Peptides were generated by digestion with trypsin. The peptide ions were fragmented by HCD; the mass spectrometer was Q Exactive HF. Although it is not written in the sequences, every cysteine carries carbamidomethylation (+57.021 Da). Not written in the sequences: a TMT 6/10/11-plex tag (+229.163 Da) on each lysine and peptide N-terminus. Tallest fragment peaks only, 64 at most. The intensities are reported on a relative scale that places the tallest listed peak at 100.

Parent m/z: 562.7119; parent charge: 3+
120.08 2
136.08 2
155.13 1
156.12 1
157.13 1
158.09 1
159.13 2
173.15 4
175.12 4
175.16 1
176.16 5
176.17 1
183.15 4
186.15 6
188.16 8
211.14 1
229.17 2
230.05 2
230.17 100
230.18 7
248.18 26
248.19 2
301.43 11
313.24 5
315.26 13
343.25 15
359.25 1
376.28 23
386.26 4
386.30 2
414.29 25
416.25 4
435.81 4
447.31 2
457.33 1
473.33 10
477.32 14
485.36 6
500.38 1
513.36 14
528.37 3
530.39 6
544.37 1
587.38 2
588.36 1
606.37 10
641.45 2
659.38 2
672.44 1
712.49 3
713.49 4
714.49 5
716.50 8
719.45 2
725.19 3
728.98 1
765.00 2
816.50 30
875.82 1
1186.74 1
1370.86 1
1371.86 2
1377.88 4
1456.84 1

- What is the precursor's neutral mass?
  1685.114 Da; that is (m/z − 1.00728) times 3.

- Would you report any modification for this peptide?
  None to report.

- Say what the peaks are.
  376.28 is y1 | 477.32 is y2 | 606.37 is y3 | 719.45 is y4 | 816.50 is y5 | 587.38 is y6^2 | 672.44 is y8^2 | 343.25 is b1 | 414.29 is b2 | 513.36 is b3 | 435.81 is b4^2 | 359.25 is y1-NH3 | 588.36 is y3-H2O | 315.26 is a1 | 386.30 is a2 | 485.36 is a3 | 528.37 is internal-AVK | 230.17 is whole tag

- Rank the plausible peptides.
  1. LAVKPIETK | 0.99

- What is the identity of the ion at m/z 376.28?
  m/z 376.28 is assigned as y1, that is, the last residue (K), charge 1+.